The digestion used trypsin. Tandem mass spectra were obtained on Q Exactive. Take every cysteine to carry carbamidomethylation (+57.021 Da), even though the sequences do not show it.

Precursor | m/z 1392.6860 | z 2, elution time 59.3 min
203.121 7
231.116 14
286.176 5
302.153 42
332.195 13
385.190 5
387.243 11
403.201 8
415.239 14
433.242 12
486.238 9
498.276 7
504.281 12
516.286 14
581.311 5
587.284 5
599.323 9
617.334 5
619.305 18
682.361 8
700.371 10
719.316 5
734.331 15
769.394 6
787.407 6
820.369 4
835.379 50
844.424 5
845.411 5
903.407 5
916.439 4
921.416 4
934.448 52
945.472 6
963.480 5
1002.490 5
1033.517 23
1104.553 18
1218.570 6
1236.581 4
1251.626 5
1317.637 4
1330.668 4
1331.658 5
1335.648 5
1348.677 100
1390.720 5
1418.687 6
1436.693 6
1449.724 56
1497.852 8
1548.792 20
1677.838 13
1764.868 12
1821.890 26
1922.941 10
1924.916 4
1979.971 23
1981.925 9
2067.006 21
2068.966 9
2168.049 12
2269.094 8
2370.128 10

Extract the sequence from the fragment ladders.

With m/z 1392.6860 and charge 2+, the precursor has a neutral mass of 2783.357 Da.

With water plus a proton (19.018) as the starting point, the y ladder from the C-terminus reads:
y(n) 332.195: +313.177 = a stretch that the mass alone does not identify
y(n) 433.242: +101.047 = T
y(n) 504.281: +71.039 = A
y(n) 619.305: +115.024 = D
y(n) 734.331: +115.026 = D
y(n) 835.379: +101.048 = T
y(n) 934.448: +99.069 = V
y(n) 1033.517: +99.069 = V
y(n) 1104.553: +71.036 = A
y(n) 1251.626: +147.073 = F
y(n) 1348.677: +97.051 = P
y(n) 1449.724: +101.047 = T
y(n) 1548.792: +99.068 = V
y(n) 1677.838: +129.046 = E
y(n) 1764.868: +87.030 = S
y(n) 1821.890: +57.022 = G
y(n) 1922.941: +101.051 = T
y(n) 1979.971: +57.030 = G
y(n) 2067.006: +87.035 = S
y(n) 2168.049: +101.043 = T
y(n) 2269.094: +101.045 = T
y(n) 2370.128: +101.034 = T
Whole peptide (MH+) minus the last y ion: 414.24 = a stretch that the mass alone does not identify

b ions: N-terminus first, starting mass one proton (1.007):
b2 231.116: +230.109 = maybe E + T, or M + V; order not shown
b3 302.153: +71.037 = A
b4 415.239: +113.086 = L/I
b5 516.286: +101.047 = T
b6 617.334: +101.048 = T
b(n) 963.480: +346.146 = a stretch that the mass alone does not identify
b(n) 1236.581: +273.101 = maybe C(+57.02) + L/I, or S + W; order not shown
b(n) 1335.648: +99.067 = V
b(n) 1436.693: +101.045 = T

Partial sequence: [gap 230.109]ALTTTSGTGSEVTPFAVVTDDAT[gap 313.177]. Read L as L or I.

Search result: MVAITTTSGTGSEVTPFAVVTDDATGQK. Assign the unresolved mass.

230.109 = MV (calculated 230.109)
313.177 = GQK (calculated 313.175)
Total: 2783.354 Da calculated, 2783.357 Da from the precursor.

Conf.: near certain, 99%
Interpreted peaks: 203.121 (a2) | 231.116 (b2) | 286.176 (int. AIT) | 302.153 (b3) | 332.195 (y3) | 387.243 (a4) | 415.239 (b4) | 433.242 (y4) | 498.276 (b5-H2O) | 504.281 (y5) | 516.286 (b5) | 599.323 (b6-H2O) | 617.334 (b6) | 619.305 (y6) | 700.371 (b7-H2O) | 734.331 (y7) | 787.407 (b8-H2O) | 835.379 (y8) | 844.424 (b9-H2O) | 916.439 (y9-H2O) | 934.448 (y9) | 945.472 (b10-H2O) | 963.480 (b10) | 1002.490 (b11-H2O) | 1033.517 (y10) | 1104.553 (y11) | 1218.570 (b13-H2O) | 1236.581 (b13) | 1251.626 (y12) | 1317.637 (b14-H2O) | 1330.668 (y13-H2O) | 1331.658 (y13-NH3) | 1335.648 (b14) | 1348.677 (y13) | 1418.687 (b15-H2O) | 1436.693 (b15) | 1449.724 (y14) | 1548.792 (y15) | 1677.838 (y16) | 1764.868 (y17) | 1821.890 (y18) | 1922.941 (y19) | 1979.971 (y20) | 2067.006 (y21) | 2168.049 (y22) | 2269.094 (y23) | 2370.128 (y24)